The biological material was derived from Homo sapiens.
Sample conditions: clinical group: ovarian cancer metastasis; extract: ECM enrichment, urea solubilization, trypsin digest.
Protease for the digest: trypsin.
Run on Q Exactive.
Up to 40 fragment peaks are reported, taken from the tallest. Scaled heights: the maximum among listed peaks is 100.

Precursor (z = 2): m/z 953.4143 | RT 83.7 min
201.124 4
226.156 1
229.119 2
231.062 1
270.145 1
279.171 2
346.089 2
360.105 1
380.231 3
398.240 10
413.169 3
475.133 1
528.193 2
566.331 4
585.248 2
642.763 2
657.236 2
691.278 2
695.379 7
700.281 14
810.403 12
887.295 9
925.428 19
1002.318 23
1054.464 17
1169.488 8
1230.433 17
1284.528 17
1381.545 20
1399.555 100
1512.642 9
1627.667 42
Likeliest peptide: KPATPAEDDEDDDIDLF - 99%
Precursor mass error: -1.2 ppm; Protein: Elongation factor 1-delta (EEF1D, P29692); Organism: Homo sapiens; Specificity: one end was not made by the enzyme; Order not shown by the fragments: K1-P2, A3-T4, P5-A6, L16-F17
What each peak is: 201.124 is int DI-28 | 226.156 is b2 | 229.119 is int DI | 231.062 is int DD | 270.145 is int PAT | 279.171 is y2 | 346.089 is int DDD | 360.105 is int EDD | 380.231 is b4-18 | 398.240 is b4 | 413.169 is int PAED | 475.133 is int DDED | 528.193 is int PAEDD | 566.331 is b6 | 585.248 is b11^2+ | 642.763 is b12^2+ | 657.236 is int PAEDDE | 691.278 is b13-18^2+ | 695.379 is b7 | 700.281 is b13^2+ | 810.403 is b8 | 925.428 is b9 | 1054.464 is b10 | 1169.488 is b11 | 1284.528 is b12 | 1381.545 is b13-18 | 1399.555 is b13 | 1512.642 is b14 | 1627.667 is b15